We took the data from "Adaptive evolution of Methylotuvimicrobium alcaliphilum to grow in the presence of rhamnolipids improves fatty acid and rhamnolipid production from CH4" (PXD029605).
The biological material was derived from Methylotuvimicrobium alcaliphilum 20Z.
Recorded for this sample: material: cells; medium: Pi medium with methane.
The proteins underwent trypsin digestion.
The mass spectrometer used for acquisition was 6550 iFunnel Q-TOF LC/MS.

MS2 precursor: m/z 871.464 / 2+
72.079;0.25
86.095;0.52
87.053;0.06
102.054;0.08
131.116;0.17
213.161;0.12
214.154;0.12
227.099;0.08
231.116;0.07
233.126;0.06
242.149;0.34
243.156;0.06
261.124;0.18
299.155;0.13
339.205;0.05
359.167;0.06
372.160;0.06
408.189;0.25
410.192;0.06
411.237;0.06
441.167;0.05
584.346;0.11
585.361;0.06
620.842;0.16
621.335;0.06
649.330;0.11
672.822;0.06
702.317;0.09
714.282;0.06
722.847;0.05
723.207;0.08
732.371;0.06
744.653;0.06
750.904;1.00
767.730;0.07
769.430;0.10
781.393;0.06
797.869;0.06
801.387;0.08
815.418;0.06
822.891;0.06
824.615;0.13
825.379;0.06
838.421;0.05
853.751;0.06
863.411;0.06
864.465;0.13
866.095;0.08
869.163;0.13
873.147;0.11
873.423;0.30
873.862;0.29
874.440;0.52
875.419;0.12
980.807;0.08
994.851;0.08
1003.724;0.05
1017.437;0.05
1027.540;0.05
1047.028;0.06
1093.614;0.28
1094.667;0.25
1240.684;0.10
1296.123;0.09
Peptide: LQPYFPNINAPVGGVR [90%]
Modifications: none | Theoretical neutral mass: 1740.9311 Da | Matched intensity: 42% | Cleavages seen: 6 of 15 | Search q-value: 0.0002 | Source protein: Glutamate synthase (NADPH) (glt, G4T1W0) | Position in protein: 748-763 | Protein's organism: Methylotuvimicrobium alcaliphilum | Stretches of unproven order: L1-Q2, P6-I8, N9-A10, P11-R16
Peak identities:
72.079;0.25 imm V
86.095;0.52 imm L/I
87.053;0.06 ?
102.054;0.08 ?
131.116;0.17 ?
213.161;0.12 ?
214.154;0.12 a2+
227.099;0.08 ?
231.116;0.07 ?
233.126;0.06 ?
242.149;0.34 b2+
243.156;0.06 ?
261.124;0.18 ?
299.155;0.13 ?
339.205;0.05 b3+
359.167;0.06 ?
372.160;0.06 ?
408.189;0.25 int. PYF
410.192;0.06 ?
411.237;0.06 ?
441.167;0.05 ?
584.346;0.11 y6+
585.361;0.06 ?
620.842;0.16 y12++
621.335;0.06 a5+
649.330;0.11 b5+
672.822;0.06 ?
702.317;0.09 ?
714.282;0.06 ?
722.847;0.05 ?
723.207;0.08 ?
732.371;0.06 int. PYFPNI
744.653;0.06 ?
750.904;1.00 y14++
767.730;0.07 ?
769.430;0.10 y8+
781.393;0.06 ?
797.869;0.06 ?
801.387;0.08 ?
815.418;0.06 ?
822.891;0.06 ?
824.615;0.13 ?
825.379;0.06 ?
838.421;0.05 ?
853.751;0.06 ?
863.411;0.06 ?
864.465;0.13 ?
866.095;0.08 ?
869.163;0.13 ?
873.147;0.11 ?
873.423;0.30 ?
873.862;0.29 ?
874.440;0.52 ?
875.419;0.12 ?
980.807;0.08 ?
994.851;0.08 ?
1003.724;0.05 ?
1017.437;0.05 ?
1027.540;0.05 ?
1047.028;0.06 ?
1093.614;0.28 y11+
1094.667;0.25 ?
1240.684;0.10 y12+
1296.123;0.09 ?